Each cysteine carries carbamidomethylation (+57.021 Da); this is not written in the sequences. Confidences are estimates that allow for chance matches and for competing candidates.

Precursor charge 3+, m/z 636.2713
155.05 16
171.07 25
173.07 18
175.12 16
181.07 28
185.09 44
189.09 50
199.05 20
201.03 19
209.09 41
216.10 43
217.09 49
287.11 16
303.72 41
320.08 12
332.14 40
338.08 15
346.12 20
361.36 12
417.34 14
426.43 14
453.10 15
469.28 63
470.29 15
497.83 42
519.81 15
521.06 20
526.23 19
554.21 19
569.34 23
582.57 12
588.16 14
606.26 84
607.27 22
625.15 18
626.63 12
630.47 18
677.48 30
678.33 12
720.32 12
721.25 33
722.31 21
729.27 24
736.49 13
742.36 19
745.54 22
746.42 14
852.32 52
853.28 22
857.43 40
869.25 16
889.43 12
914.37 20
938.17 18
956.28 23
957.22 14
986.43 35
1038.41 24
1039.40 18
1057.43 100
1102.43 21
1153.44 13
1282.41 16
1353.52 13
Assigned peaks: [(185.09, "y1"), (332.14, "y2"), (469.28, "y3"), (606.26, "y4"), (303.72, "y4^2"), (721.25, "y5"), (361.36, "y5^2"), (852.32, "y6"), (1038.41, "y8"), (519.81, "y8^2"), (1153.44, "y9"), (1282.41, "y10"), (1353.52, "y11"), (677.48, "y11^2"), (497.83, "y12^3"), (217.09, "b2"), (346.12, "b3"), (209.09, "b4^2"), (554.21, "b5"), (625.15, "b6"), (869.25, "b8"), (956.28, "b9"), (588.16, "y4-H2O"), (199.05, "b2-H2O"), (189.09, "a2"), (630.47, "p-H2O^3"), (470.29, "y3 M+1"), (607.27, "y4 M+1"), (853.28, "y6 M+1"), (957.22, "b9 M+1"), (1039.40, "y8 M+1")]
Top candidate: SEEAHAEDSVMDHHFR[+10.0083]
Probability: 0.99
Other possibilities: none found
Precursor mass error: -1.0 ppm
Matched intensity: 56%
Bonds covered: 14 of 15
Neutral mass: 1905.792 Da

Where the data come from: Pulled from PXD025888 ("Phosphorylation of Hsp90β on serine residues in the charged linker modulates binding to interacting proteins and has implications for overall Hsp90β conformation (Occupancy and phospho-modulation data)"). Sample organism: Homo sapiens. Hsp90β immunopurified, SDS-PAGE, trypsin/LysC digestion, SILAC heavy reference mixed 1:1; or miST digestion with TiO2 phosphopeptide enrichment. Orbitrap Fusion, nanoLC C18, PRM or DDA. The mass spectrometer was Orbitrap Fusion. Fragment masses are of low resolution, good to about 0.5 m/z.